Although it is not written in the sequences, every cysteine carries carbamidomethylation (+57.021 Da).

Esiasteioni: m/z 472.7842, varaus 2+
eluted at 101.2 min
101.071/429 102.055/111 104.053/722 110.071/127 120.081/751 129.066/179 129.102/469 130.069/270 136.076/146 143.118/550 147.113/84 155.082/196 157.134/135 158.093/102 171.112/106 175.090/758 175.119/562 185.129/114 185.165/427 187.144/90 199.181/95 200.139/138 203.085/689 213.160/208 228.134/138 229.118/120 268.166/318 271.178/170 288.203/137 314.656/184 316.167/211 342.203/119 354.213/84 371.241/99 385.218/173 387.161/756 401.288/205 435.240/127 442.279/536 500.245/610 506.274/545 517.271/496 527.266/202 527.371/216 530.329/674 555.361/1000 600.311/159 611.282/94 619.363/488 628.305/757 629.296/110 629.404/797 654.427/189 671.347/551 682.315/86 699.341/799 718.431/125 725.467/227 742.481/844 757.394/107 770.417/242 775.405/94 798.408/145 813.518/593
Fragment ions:
175.119  y(1)+
288.203  y(2)+
401.288  y(3)+
530.329  y(4)+
629.404  y(5)+
742.481  y(6)+
813.518  y(7)+
203.085  b(2)+
316.167  b(3)+
158.093  y(1)-NH3+
271.178  y(2)-NH3+
175.090  a(2)+
342.203  int LVE
102.055  immonium E
104.053  immonium M
Peptide candidates:
1. MALVELIR	0.99
Modified residues: none
Chemical formula: C42H77N11O11S
Calculated monoisotopic mass: 943.5525 Da
Precursor mass error: +1.5 ppm
Cleavages seen: 7 of 7
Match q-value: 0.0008
From protein: 3-hydroxybutyryl-CoA dehydrogenase (hbdA, Q1LRX8)
Position in protein: 148-155
Measured neutral mass: 943.554 Da
Residues the ladder does not order: none

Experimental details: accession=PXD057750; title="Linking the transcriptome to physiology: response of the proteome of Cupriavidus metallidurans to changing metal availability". Sample organism: Cupriavidus metallidurans CH34. Ultrasonication, ultracentrifugation into soluble and membrane fractions, SP3 digestion with trypsin/Lys-C, C18 cleanup; 180 min nanoLC gradient, Orbitrap Exploris 480 with FAIMS, label-free. Sample details: medium: Tris-buffered mineral salt medium with sodium gluconate. The protein sample was treated with trypsin for digestion. Setup: Orbitrap Exploris 480, HCD.